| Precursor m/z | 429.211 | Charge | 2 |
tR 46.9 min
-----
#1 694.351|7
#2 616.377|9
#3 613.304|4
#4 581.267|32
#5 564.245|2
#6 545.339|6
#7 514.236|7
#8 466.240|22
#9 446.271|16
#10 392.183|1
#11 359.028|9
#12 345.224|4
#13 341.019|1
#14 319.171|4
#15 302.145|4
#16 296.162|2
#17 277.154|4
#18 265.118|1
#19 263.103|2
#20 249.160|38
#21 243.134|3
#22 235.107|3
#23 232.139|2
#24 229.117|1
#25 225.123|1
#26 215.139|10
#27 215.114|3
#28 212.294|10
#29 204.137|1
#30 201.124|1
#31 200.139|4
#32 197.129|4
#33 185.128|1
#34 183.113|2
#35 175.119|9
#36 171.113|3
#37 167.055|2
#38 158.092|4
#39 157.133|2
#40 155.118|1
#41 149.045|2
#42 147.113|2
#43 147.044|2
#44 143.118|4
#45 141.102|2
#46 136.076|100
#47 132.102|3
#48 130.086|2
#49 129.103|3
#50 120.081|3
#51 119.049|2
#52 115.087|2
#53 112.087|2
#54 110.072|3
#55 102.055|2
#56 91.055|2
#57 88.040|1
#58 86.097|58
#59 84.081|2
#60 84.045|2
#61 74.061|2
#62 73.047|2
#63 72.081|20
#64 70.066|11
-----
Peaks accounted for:
  175.119 y1
  232.139 y2
  319.171 y3
  466.240 y4
  581.267 y5
  694.351 y6
  277.154 b2
  392.183 b3
  158.092 y1-NH3
  215.114 y2-NH3
  302.145 y3-NH3
  564.245 y5-NH3
  249.160 a2
  201.124 internal LD-CO
  229.117 internal LD
  235.107 internal FS
  263.103 internal DF
  86.097 imm(L/I)
  88.040 imm(D)
  112.087 imm(R-NH3)
  120.081 imm(F)
  136.076 imm(Y)
Shortlist:
#1 YLDFSGR, probability 99%
Formula: C39H56N10O12
Theoretical neutral mass: 856.4079 Da
Cleavages seen: 6 of 6

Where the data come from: Biological source: Fructobacillus tropaeoli. Protein cleavage by trypsin. Instrument: Q Exactive HF, HCD.